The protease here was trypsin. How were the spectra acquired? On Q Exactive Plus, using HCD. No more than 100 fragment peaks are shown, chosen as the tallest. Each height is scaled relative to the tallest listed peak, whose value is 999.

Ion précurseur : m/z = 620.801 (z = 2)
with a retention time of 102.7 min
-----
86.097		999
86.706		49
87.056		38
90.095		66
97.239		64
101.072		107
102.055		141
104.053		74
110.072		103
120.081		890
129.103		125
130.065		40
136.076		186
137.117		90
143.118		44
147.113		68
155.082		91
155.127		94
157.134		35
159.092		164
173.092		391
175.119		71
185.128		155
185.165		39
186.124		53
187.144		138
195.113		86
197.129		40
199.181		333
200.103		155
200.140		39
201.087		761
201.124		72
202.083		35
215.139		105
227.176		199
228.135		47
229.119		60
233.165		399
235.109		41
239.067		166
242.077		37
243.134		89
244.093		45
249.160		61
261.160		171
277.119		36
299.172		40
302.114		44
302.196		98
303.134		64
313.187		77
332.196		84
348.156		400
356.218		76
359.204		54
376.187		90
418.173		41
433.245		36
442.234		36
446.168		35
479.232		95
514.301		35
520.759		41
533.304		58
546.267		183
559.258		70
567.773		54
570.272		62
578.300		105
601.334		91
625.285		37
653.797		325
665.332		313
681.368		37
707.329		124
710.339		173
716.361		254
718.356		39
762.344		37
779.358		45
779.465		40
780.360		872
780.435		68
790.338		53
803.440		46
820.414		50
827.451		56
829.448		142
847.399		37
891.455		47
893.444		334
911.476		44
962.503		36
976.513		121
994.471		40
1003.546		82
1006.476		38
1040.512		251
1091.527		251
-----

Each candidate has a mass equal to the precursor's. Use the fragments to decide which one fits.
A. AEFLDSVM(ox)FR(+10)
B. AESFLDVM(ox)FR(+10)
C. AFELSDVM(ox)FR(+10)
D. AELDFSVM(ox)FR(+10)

A: AEFLDSVM(ox)FR(+10).

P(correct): 0.99
Annotated peaks: 185.128 -> y1 +R(+10), 332.196 -> y2 +F, 479.232 -> y3 +M(ox), 578.300 -> y4 +V, 665.332 -> y5 +S, 780.360 -> y6 +D, 893.444 -> y7 +L, 1040.512 -> y8 +F, 520.759 -> y8++, 201.087 -> b2 +AE, 348.156 -> b3 +F, 514.301 -> y4-CH4SO, 601.334 -> y5-CH4SO, 716.361 -> y6-CH4SO, 762.344 -> y6-H2O, 829.448 -> y7-CH4SO, 976.513 -> y8-CH4SO, 173.092 -> a2, 201.124 -> internal LD-CO, 229.119 -> internal LD, 233.165 -> internal FL-CO, 261.160 -> internal FL, 277.119 -> internal EF, 376.187 -> internal FLD, 86.097 -> imm(L/I), 102.055 -> imm(E), 104.053 -> imm(M), 120.081 -> imm(F)